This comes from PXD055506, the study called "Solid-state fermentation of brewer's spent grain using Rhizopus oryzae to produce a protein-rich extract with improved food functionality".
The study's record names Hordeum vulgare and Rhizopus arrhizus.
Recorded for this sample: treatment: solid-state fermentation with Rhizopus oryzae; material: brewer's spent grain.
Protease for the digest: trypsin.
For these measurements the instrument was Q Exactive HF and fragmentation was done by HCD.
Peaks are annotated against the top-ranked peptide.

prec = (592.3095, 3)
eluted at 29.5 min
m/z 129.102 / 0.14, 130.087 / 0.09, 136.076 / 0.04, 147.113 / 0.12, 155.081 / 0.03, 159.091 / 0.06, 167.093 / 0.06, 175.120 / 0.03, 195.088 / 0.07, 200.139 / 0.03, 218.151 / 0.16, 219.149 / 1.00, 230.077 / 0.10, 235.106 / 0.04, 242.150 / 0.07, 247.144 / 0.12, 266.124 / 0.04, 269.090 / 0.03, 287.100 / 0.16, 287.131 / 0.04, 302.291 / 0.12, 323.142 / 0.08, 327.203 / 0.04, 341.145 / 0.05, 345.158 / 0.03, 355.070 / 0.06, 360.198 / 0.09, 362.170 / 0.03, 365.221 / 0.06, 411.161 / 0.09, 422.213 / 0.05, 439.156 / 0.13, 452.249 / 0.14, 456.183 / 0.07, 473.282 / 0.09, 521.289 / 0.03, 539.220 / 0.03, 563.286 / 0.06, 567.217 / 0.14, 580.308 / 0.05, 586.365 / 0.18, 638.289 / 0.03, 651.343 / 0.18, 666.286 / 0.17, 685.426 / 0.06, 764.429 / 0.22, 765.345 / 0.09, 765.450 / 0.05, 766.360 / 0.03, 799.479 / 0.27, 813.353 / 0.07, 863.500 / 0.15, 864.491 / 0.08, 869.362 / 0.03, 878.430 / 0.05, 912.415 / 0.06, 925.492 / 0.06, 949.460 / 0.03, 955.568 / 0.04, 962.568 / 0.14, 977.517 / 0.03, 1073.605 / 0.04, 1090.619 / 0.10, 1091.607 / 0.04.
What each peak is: 129.10 = y1-H2O+, 130.09 = y1-NH3+, 147.11 = y1+, 167.09 = int GH-CO, 195.09 = int GH, 200.14 = y2-H2O+, 218.15 = y2+, 219.15 = a2+, 235.11 = int SF, 247.14 = b2+, 266.12 = int HQ, 327.20 = int QVV, 362.17 = b3+, 365.22 = y3+, 422.21 = int GHQV, 439.16 = int DEGH, 452.25 = y4+, 473.28 = y9-NH3++, 563.29 = y5-NH3+, 580.31 = y5+, 651.34 = y6+, 764.43 = y7+, 813.35 = b7+, 863.50 = y8+, 912.42 = b8+, 962.57 = y9+, 1073.61 = y10-NH3+, 1090.62 = y10+
Putative peptide: FVDEGHQVVLAQSFAK
Reliability: 99%
Close rivals: none found
Theoretical neutral mass: 1773.9050 Da | Mass error: +0.9 ppm | Share of listed intensity explained: 57% | Bond coverage: 12 of 15 | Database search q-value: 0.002 | Measured neutral mass: 1773.907 Da